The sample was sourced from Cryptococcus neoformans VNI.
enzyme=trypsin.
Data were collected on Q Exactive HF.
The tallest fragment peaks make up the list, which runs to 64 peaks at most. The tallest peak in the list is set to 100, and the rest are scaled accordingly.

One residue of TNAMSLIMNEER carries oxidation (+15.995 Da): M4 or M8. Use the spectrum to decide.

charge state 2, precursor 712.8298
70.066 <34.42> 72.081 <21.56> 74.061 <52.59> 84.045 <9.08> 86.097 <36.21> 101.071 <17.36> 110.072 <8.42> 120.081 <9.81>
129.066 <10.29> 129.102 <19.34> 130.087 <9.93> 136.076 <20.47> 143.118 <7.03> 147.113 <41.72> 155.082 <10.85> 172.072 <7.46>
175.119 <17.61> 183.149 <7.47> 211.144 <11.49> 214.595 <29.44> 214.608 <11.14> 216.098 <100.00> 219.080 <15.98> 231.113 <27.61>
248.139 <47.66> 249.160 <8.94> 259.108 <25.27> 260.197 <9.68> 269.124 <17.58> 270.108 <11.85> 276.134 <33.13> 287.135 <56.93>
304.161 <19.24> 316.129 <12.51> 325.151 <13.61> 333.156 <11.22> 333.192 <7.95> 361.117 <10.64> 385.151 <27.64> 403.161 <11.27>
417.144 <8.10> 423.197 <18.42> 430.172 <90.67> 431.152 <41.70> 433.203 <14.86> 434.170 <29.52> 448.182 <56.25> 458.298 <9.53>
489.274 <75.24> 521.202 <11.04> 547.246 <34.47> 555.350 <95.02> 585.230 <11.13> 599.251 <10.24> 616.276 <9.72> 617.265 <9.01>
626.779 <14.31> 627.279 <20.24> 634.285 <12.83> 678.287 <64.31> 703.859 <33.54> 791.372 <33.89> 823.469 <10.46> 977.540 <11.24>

The modification sits at M4, so the peptide is TNAM(+15.99)SLIMNEER. The modification must be on M4, not on M8, to fit b(4) at 434.170, y(5) at 678.287 and y(6) at 791.372.

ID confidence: 0.99
Annotation: a(1) at 74.06; immonium E-H2O at 84.05; immonium L/I at 86.10; y(1) at 175.12; b(2) at 216.10; b(3)-H2O at 269.12; b(3)-NH3 at 270.11; b(3) at 287.14; y(2) at 304.16; b(4)-NH3 at 417.14; y(3) at 433.20; b(4) at 434.17; b(5) at 521.20; y(4) at 547.25; b(6)-H2O at 616.28; b(6)-NH3 at 617.27; b(6) at 634.29; y(5) at 678.29; y(6) at 791.37